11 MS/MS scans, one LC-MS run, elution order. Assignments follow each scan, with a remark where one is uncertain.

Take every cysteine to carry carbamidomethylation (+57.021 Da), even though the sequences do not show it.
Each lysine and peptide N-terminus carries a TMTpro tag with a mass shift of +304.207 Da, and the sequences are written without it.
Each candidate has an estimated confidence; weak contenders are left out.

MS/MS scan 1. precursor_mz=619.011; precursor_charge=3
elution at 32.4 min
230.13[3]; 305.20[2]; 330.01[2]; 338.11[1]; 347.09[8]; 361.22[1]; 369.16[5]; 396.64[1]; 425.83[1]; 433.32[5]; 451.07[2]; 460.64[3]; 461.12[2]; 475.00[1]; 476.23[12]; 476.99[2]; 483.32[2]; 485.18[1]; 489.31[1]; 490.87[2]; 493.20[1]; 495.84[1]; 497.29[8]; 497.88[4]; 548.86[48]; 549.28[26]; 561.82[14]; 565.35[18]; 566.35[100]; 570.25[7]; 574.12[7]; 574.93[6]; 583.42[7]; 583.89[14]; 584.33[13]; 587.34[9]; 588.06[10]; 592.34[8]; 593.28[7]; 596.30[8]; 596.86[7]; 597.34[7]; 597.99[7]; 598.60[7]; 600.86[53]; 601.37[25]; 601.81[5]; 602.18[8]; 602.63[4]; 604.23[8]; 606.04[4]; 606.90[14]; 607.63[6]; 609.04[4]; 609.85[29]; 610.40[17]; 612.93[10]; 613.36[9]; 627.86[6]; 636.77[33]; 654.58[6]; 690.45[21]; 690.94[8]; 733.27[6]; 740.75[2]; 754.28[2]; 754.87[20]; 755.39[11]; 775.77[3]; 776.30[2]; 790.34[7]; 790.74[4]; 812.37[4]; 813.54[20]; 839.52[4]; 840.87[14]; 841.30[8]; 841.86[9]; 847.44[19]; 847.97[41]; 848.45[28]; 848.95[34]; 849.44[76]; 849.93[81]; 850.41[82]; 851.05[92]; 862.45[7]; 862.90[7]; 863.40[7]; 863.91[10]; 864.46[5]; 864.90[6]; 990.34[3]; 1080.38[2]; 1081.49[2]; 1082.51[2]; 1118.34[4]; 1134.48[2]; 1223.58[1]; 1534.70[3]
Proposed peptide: KQQEQEEATR (0.90)
Monoisotopic mass: 1854.0092 Da; Cleavages seen: 8 of 9; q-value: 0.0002
Marked peaks:
848.45 b2-NH3+
690.45 b6++
754.87 b7++
847.44 b2-H2O+
561.82 b4++
840.87 b9++
476.23 y4+
587.34 y5-H2O+
613.36 precursor-H2O+++
497.29 b3++
347.09 y3+
790.34 b8++
862.45 y7+
733.27 y6+
433.32 b2++
1118.34 y9+
990.34 y8+

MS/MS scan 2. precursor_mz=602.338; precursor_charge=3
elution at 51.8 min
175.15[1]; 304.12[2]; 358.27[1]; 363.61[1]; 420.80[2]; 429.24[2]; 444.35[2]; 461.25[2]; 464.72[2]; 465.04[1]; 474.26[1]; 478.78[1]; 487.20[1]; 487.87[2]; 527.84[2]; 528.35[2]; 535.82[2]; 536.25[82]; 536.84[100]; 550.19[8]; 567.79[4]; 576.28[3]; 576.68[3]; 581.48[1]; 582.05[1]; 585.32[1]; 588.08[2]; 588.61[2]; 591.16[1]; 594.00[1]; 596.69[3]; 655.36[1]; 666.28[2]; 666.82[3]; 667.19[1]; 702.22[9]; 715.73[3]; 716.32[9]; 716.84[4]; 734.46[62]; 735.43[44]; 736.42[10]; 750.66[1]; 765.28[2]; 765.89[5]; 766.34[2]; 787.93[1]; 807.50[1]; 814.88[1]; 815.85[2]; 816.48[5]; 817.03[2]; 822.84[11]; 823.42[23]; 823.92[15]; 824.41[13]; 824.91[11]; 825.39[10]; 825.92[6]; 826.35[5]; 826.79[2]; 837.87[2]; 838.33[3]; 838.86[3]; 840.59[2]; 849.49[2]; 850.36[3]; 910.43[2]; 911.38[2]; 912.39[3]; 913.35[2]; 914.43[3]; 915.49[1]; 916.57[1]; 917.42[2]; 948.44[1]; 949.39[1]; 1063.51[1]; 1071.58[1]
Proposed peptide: RPNANVDPYVVTR (0.99)
Monoisotopic mass: 1803.9916 Da; Cleavages seen: 4 of 12; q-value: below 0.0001
Marked peaks:
536.25 b7++
734.46 y6+
716.32 b10++ or y6-H2O+
666.28 b9++
849.49 y7+
429.24 b5++

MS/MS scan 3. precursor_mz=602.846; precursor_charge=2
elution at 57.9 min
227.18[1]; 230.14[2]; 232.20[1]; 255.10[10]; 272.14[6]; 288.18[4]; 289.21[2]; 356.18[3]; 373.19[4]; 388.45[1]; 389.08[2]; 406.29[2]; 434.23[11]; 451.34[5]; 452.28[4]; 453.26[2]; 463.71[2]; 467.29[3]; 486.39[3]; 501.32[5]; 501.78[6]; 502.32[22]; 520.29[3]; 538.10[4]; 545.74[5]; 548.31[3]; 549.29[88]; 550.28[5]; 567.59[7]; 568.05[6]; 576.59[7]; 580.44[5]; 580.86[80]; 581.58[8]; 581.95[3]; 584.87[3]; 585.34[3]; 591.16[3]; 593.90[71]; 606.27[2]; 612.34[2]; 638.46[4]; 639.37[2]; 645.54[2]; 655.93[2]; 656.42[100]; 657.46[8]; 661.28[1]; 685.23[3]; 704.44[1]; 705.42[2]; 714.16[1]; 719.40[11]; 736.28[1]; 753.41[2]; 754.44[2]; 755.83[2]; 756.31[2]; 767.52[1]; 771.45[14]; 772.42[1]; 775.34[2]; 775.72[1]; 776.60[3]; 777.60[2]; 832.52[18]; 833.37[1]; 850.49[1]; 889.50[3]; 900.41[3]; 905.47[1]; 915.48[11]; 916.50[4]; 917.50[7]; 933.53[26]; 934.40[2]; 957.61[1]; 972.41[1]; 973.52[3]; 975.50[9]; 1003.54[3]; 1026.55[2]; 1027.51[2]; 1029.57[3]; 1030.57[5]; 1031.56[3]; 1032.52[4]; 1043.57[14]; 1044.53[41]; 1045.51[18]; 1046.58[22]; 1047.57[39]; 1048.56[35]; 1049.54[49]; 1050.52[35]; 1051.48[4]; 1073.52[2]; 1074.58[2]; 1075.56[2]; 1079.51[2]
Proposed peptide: EDGLLTPR (0.80) or EDGILTPR (0.20)
Marked peaks (first sequence):
656.42 y6+
549.29 b2+
593.90 precursor-H2O++
933.53 b6+
832.52 b5+
771.45 y7+
719.40 b4+
915.48 b6-H2O+
434.23 b1+
255.10 y2-NH3+
657.46 y6+ iso1
272.14 y2+
1030.57 b7+
550.28 b2+ iso1
916.50 b6-H2O+ iso1
373.19 y3+
638.46 y6-H2O+
356.18 y3-NH3+
486.39 y4+
1031.56 b7+ iso1
754.44 y7-NH3+
753.41 y7-H2O+
934.40 b6+ iso1
833.37 b5+ iso1
772.42 y7+ iso1

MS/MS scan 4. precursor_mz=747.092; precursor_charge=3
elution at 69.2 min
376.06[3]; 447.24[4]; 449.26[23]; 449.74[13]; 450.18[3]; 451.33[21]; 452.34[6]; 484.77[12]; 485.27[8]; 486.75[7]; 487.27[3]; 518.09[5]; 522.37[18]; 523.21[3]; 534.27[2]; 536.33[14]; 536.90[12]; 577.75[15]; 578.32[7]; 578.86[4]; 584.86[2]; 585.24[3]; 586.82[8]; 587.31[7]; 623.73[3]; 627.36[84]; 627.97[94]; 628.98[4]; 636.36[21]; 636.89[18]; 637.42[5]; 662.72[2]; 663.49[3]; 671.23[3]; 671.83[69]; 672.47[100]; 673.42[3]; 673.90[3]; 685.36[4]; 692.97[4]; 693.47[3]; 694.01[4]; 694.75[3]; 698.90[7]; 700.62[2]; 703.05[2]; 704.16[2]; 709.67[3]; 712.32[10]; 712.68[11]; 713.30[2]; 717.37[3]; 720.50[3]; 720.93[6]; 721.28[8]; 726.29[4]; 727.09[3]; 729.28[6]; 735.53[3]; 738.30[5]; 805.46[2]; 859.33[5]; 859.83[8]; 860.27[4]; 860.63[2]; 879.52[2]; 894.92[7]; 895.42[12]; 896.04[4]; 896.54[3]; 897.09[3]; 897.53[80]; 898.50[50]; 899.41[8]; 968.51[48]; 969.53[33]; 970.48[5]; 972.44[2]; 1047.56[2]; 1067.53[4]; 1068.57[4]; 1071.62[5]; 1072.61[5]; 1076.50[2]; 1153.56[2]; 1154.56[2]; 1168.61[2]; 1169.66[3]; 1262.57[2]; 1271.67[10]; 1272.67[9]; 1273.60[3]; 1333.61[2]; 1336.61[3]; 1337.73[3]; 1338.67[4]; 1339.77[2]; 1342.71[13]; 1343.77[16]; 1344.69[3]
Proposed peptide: TAGPNGGLVTVAPDYAK (0.99)
Monoisotopic mass: 2238.2505 Da; Cleavages seen: 9 of 16; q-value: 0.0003
Marked peaks:
627.36 b11-H2O++
897.53 y5+
671.83 b12++
898.50 y5+ iso1
968.51 y6+
969.53 y6+ iso1
451.33 y1+
636.36 b11++
522.37 y2+
577.75 b10-H2O++
536.33 b9++
449.74 y5++
1342.71 b12+
484.77 y6++
895.42 b16++
1271.67 b11+
1272.67 b11+ iso1
586.82 b10++
486.75 b8++
452.34 y1+ iso1
1071.62 b9+
685.36 y3+
1067.53 y7+
523.21 y2+ iso1
972.44 b8+
1168.61 y8+
584.86 y8++
534.27 b3+

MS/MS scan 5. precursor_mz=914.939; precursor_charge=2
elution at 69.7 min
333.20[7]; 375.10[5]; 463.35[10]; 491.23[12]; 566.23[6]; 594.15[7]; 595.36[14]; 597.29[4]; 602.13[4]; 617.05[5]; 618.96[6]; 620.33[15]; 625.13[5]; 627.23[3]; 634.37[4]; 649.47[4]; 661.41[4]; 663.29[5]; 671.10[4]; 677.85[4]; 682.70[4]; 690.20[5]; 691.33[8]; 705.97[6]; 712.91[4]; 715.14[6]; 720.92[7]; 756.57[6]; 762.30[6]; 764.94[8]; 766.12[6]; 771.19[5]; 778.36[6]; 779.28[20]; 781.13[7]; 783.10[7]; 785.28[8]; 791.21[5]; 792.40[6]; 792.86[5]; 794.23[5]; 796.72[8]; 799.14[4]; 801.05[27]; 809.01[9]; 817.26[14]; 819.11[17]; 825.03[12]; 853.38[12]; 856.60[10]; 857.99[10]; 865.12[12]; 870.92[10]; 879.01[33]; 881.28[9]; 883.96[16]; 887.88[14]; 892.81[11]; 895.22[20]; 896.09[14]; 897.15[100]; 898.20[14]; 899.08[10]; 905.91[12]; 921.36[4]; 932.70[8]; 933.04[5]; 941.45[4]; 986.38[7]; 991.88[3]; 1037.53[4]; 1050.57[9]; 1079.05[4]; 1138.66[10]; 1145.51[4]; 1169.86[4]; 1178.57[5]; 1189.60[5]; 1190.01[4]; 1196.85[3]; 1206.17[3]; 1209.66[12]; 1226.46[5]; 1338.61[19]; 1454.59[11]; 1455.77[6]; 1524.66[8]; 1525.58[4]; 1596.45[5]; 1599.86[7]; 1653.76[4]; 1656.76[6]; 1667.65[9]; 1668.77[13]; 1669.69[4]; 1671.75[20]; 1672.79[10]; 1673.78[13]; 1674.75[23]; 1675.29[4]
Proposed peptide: WEATEEQFEAER (0.99)
Monoisotopic mass: 1827.8600 Da; Cleavages seen: 8 of 11; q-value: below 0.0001
Marked peaks:
779.28 y6+
1338.61 y11+
620.33 b2+
491.23 b1+
1209.66 y10+
905.91 precursor-H2O++
1454.59 b9+
1138.66 y9+
463.35 a1+
1050.57 b6+
691.33 b3+
762.30 y6-NH3+
792.40 b4+
1455.77 b9+ iso1
375.10 y3+
1178.57 b7+
663.29 a3+
921.36 b5+
634.37 y5-NH3+
1037.53 y8+

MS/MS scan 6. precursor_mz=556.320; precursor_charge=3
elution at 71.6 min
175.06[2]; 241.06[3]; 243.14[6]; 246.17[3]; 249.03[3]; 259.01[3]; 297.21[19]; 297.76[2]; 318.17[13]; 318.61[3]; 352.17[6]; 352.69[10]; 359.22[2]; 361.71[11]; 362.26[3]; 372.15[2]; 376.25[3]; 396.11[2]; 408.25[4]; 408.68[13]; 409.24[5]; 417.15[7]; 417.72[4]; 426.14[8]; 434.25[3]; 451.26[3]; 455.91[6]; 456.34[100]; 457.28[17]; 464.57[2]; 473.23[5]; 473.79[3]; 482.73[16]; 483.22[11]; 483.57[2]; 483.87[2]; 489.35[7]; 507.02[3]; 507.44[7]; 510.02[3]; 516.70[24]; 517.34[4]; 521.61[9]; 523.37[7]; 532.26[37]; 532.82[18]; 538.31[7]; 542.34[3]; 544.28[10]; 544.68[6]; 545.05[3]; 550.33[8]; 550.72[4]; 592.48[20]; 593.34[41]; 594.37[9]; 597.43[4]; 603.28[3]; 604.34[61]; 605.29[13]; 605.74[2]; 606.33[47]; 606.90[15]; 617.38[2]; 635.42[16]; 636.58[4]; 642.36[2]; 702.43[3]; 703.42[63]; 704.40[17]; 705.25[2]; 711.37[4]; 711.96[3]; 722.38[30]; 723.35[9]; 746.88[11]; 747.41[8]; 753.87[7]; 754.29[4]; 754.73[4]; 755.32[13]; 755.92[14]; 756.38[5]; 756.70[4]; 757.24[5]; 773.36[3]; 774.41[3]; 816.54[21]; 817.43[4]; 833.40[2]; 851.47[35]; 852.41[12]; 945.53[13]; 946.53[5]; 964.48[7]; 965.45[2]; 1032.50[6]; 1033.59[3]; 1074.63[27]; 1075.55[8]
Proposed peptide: AIDVLEEHPLAR (0.99)
Monoisotopic mass: 1665.9375 Da; Cleavages seen: 11 of 11; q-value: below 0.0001
Marked peaks:
456.34 y4+
703.42 b4+
604.34 b3+
606.33 b8++
593.34 y5+
532.26 y9++
851.47 y7+
722.38 y6+
1074.63 b7+
816.54 b5+
297.21 y5++
457.28 y4+ iso1
704.40 b4+ iso1
482.73 y8++
605.29 b3+ iso1
945.53 b6+
852.41 y7+ iso1
361.71 y6++
746.88 b11++
352.69 y6-H2O++ or b4++
723.35 y6+ iso1
594.37 y5+ iso1
1075.55 b7+ iso1
550.33 precursor-H2O+++
489.35 b2+
964.48 y8+
711.37 b10++
817.43 b5+ iso1
376.25 b1+
246.17 y2+
359.22 y3+
965.45 y8+ iso1
175.06 y1+

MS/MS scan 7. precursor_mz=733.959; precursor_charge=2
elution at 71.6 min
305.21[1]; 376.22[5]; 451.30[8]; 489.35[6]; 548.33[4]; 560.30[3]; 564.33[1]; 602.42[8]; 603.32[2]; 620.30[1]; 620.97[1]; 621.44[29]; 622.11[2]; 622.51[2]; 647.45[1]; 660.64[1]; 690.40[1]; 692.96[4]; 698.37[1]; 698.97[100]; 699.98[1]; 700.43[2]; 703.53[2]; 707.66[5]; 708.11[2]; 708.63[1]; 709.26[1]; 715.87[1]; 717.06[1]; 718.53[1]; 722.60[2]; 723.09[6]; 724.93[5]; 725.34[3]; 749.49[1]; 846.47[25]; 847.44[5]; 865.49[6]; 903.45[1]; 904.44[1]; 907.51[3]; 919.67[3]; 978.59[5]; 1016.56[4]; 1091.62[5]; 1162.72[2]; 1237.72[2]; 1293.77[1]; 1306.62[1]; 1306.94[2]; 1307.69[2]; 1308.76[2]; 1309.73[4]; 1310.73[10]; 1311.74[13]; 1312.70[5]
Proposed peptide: ALLEDGIK (0.99)
Monoisotopic mass: 1465.9001 Da; Cleavages seen: 6 of 7; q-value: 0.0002
Marked peaks:
621.44 y3+
846.47 b5+
602.42 b3+
451.30 y1+
489.35 b2+
865.49 y5+
724.93 precursor-H2O++
1091.62 y7+
376.22 b1+
978.59 y6+
1016.56 b7+
703.53 a4+
903.45 b6+

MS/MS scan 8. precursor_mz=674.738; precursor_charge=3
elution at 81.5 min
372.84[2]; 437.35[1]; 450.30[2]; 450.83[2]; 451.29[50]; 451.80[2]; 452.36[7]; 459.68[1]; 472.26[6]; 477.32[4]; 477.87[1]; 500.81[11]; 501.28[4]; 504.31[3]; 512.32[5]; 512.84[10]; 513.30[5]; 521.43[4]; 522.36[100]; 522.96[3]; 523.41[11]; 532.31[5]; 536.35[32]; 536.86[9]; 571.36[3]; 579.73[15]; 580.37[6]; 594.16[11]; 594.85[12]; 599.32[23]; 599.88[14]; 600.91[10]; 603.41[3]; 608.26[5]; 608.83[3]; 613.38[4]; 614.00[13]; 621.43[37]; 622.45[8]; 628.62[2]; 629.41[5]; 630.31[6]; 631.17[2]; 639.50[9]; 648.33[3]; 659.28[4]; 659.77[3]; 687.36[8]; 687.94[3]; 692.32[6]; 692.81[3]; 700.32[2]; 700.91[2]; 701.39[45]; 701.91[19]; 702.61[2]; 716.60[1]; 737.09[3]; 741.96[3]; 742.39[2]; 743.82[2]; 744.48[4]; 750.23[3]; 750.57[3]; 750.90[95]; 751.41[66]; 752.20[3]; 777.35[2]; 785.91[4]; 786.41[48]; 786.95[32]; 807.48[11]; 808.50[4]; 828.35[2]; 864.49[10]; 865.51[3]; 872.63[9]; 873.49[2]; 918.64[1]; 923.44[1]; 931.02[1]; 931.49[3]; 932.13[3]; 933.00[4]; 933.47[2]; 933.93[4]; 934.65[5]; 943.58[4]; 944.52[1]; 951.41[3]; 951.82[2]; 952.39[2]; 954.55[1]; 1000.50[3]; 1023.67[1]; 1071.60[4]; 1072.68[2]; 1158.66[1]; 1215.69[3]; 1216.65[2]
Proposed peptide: AALALQAGASGWVAK (0.99)
Monoisotopic mass: 2021.1919 Da; Cleavages seen: 10 of 14; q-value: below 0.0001
Marked peaks:
522.36 y2+
750.90 b13++
451.29 y1+
786.41 b14++
701.39 b12++
621.43 y3+
536.35 b9++
599.32 b11-H2O++
579.73 b10++
807.48 y4+
500.81 b8++
864.49 y5+
872.63 b6+
687.36 y11-H2O++
622.45 y3+ iso1
472.26 b7++
1071.60 b9+
943.58 b7+
613.38 b4-H2O+
744.48 b5+
808.50 y4+ iso1
1215.69 b11+
504.31 y2-H2O+
1000.50 b8+
865.51 y5+ iso1
1216.65 b11+ iso1
873.49 b6+ iso1
1072.68 b9+ iso1
944.52 b7+ iso1
1158.66 b10+

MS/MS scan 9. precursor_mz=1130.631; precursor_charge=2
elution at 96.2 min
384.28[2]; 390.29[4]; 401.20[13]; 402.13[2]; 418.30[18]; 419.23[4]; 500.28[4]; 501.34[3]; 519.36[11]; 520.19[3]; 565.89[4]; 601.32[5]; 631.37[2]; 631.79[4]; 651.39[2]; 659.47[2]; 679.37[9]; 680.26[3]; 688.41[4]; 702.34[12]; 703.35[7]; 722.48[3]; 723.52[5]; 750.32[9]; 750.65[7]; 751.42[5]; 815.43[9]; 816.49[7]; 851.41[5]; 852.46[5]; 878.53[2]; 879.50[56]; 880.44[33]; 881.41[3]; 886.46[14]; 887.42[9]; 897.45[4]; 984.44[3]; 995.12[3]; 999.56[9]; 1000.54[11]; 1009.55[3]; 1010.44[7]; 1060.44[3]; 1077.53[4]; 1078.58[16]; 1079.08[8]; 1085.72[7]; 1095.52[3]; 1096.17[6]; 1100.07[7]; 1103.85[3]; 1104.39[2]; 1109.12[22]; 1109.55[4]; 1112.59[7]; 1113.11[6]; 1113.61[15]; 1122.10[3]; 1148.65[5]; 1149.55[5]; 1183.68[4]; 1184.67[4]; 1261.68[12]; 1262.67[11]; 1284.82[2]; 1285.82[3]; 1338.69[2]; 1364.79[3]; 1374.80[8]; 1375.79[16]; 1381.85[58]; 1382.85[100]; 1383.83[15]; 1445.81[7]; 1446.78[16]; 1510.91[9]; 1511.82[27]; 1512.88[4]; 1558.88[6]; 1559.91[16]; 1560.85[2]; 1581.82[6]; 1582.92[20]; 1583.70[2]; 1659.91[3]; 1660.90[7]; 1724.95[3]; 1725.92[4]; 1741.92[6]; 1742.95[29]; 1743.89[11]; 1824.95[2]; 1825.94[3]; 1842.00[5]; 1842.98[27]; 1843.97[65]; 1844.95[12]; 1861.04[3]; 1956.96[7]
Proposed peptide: LTCAEPTALLALTTVPER (0.99)
Monoisotopic mass: 2259.2469 Da; Cleavages seen: 16 of 17; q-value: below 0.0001
Marked peaks:
1381.85 y13+
879.50 b5+
880.44 b5+ iso1
1742.95 b14-H2O+
1842.98 y17+
418.30 b1+
886.46 y8+
401.20 y3+
702.34 y6+
1261.68 b9+
519.36 b2+
1262.67 b9+ iso1
1743.89 b14-H2O+ iso1
1510.91 y14+
999.56 y9+
887.42 y8+ iso1
750.32 b4+
815.43 y7+
679.37 b3+
1374.80 b10+
1445.81 b11+
1112.59 y10+
703.35 y6+ iso1
1956.96 b16+
1558.88 b12+
1581.82 y15+
1741.92 y16+
851.41 a5+
1148.65 b8+
1842.00 b15-H2O+
601.32 y5+
1149.55 b8+ iso1
1183.68 y11+
419.23 b1+ iso1
390.29 a1+
1077.53 b7+
500.28 y4+
520.19 b2+ iso1
1364.79 y13-NH3+
680.26 b3+ iso1
1659.91 b13+
722.48 a4+
1724.95 y16-NH3+
1825.94 y17-NH3+
1284.82 y12+
402.13 y3+ iso1
651.39 a3+
1824.95 y17-H2O+
384.28 y3-NH3+

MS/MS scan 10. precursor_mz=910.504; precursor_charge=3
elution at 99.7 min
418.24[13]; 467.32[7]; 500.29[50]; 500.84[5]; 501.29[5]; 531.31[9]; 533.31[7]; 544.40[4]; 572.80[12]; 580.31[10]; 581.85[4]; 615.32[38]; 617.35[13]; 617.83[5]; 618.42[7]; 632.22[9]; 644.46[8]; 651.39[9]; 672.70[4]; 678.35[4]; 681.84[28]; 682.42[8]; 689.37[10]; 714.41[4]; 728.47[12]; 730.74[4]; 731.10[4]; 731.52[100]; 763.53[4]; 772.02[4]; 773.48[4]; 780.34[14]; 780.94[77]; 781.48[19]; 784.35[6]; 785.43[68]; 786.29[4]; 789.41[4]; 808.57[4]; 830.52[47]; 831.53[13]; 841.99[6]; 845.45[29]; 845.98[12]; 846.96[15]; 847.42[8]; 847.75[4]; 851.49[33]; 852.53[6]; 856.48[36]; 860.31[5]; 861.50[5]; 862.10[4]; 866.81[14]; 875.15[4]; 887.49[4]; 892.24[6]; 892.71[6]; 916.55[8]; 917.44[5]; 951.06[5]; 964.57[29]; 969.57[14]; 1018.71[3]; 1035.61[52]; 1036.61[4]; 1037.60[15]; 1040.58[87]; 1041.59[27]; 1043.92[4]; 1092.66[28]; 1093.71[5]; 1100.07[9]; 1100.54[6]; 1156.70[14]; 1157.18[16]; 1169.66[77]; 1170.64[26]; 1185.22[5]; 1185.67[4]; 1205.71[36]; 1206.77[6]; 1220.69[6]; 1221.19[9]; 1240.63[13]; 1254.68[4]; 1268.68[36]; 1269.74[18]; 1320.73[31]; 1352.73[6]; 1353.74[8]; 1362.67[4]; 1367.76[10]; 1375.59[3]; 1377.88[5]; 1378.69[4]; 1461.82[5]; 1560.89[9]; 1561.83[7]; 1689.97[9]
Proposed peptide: DVVIVSTSGAEVVEPIGELLGADR (0.99)
Monoisotopic mass: 2728.4819 Da; Cleavages seen: 13 of 23; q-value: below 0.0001
Marked peaks:
731.52 b4+ or b12++
1040.58 y10+
780.94 b13++
1169.66 y11+
830.52 b5+ or y8+
1268.68 y12+
856.48 y17++
1205.71 a10+
845.45 b14++
1041.59 y10+ iso1
1170.64 y11+ iso1
1269.74 y12+ iso1
1156.70 b20++
617.35 b10++
418.24 y4+
1367.76 y13+
1689.97 b14+
1100.07 b19++
1560.89 b13+
531.31 y5+
644.46 y6+
1561.83 b13+ iso1
1220.69 b22++
784.35 y15++
1461.82 b12+
1185.22 b21++
773.48 y7+
1362.67 b11+
772.02 b13-H2O++
1018.71 b7+

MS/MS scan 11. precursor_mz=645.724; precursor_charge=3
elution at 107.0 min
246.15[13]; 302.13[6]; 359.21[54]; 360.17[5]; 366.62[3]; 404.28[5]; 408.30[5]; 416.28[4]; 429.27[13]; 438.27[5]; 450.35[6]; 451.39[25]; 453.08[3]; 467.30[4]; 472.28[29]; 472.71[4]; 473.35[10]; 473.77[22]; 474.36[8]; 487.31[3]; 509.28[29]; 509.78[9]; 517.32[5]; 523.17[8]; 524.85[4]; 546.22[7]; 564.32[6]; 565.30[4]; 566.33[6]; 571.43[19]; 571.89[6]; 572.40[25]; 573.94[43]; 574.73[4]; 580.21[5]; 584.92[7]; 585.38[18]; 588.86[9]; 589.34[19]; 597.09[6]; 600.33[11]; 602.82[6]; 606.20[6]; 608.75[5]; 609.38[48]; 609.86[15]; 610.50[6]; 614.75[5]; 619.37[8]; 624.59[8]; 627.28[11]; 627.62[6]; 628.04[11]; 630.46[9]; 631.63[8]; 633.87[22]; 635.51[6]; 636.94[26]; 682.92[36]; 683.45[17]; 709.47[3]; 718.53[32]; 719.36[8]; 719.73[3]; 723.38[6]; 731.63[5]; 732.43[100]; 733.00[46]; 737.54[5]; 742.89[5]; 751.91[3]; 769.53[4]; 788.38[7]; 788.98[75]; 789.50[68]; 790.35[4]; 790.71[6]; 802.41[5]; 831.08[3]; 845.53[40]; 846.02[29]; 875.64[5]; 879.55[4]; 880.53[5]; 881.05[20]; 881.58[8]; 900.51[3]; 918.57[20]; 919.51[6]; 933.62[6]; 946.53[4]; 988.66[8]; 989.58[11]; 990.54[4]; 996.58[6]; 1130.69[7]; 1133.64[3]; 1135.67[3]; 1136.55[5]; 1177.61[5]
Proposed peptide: VLLTSGAAEAFVLIAR (0.99)
Monoisotopic mass: 1934.1525 Da; Cleavages seen: 14 of 15; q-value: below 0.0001
Marked peaks:
732.43 b12++
788.98 b13++
789.50 y7+
359.21 y3+
609.38 b10++
573.94 b9++
845.53 b14++
682.92 b11++
718.53 y6+
509.28 b8++
472.28 y4+
473.77 b7++
881.05 b15++
918.57 y8+
571.43 y5+
246.15 y2+
989.58 y9+
600.33 b10-H2O++
630.46 b3+
719.36 y6+ iso1
919.51 y8+ iso1
602.82 y12++
404.28 b1+
517.32 b2+
731.63 b4+
360.17 y3+ iso1
875.64 b6+
990.54 y9+ iso1
946.53 b7+
790.35 y7+ iso1

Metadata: organism=Streptomyces formicae. Sample details: material: whole-cell biomass; medium: SFM agar; time: 5 days growth. The protease used was trypsin. Fragmentation was carried out by CID, with Orbitrap Eclipse as the instrument. Fragments were measured at unit resolution, so match them within 0.5 m/z.